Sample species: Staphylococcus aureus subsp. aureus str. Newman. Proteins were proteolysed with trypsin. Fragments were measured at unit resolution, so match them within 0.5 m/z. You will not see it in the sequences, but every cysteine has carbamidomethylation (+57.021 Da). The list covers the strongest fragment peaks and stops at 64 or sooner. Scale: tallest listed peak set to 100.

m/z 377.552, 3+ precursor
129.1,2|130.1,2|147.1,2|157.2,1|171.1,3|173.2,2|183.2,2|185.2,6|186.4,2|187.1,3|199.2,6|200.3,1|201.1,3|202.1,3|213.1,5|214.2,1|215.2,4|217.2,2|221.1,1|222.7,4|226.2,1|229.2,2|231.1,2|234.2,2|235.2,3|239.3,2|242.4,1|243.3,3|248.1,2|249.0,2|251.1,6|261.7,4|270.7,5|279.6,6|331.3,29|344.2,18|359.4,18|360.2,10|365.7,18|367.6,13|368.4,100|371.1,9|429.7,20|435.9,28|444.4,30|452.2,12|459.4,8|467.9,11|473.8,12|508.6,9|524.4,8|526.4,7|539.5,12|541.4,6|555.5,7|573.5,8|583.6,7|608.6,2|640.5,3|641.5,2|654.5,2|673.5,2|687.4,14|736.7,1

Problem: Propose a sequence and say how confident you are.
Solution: {"NKVSEEIALK": "99%"}

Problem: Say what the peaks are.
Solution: 331.3 is y3+; 344.2 is b6++; 444.4 is y4+; 541.4 is b5-NH3+; 573.5 is y5+; 687.4 is b6+